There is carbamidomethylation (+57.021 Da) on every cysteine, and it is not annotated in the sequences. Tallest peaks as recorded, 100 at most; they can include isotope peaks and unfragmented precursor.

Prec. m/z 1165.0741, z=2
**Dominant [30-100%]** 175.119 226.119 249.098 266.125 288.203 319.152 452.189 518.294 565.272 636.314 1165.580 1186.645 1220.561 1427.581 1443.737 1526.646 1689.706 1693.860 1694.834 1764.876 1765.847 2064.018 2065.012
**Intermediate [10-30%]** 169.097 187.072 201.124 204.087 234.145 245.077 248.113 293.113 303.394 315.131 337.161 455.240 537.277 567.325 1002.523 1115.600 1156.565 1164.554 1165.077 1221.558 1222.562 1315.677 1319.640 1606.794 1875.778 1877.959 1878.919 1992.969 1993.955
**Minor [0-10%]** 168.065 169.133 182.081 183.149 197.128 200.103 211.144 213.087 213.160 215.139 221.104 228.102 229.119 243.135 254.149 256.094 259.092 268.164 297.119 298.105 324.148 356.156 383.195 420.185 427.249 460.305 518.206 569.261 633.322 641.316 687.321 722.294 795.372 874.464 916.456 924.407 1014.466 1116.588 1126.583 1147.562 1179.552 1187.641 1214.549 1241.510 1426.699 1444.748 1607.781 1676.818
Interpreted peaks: 175.119 (y1) | 187.072 (internal-AD) | 200.103 (internal-QA) | 201.124 (internal-DI-28) | 215.139 (internal-EL-28) | 229.119 (internal-DI) | 243.135 (internal-EL) | 248.113 (b2-18) | 249.098 (b2-17) | 266.125 (b2) | 288.203 (y2) | 315.131 (internal-QAD) | 319.152 (b3-18) | 337.161 (b3) | 452.189 (b4) | 518.294 (y4) | 537.277 (a5) | 565.272 (b5) | 633.322 (y5) | 636.314 (b6) | 874.464 (y7) | 1002.523 (y8) | 1014.466 (b9) | 1115.600 (y9) | 1156.565 (precursor-17^2) | 1165.077 (precursor^2) | 1186.645 (y10) | 1187.641 (y10 iso1) | 1214.549 (b11) | 1315.677 (y11) | 1426.699 (y12-17) | 1443.737 (y12) | 1444.748 (y12 iso1) | 1606.794 (y13) | 1676.818 (y14-17) | 1693.860 (y14) | 1764.876 (y15) | 1877.959 (y16) | 1992.969 (y17) | 2064.018 (y18) | 2065.012 (y18 iso1)
Proposed sequence: HQADIASYQEAIQQLDTELR
Estimated confidence: 0.99
Elemental formula: C99H157N29O36
Calculated monoisotopic mass: 2328.1346 Da
Precursor error: -0.4 ppm
Explained intensity: 56%
Taxon: Felis catus
Neutral mass: 2328.134 Da

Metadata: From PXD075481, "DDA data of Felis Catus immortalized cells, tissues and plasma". The sample material stems from Felis catus. Conditions of this sample: material: brain tissue; health: healthy. For digestion, trypsin was used. These are HCD spectra acquired on Q Exactive HF.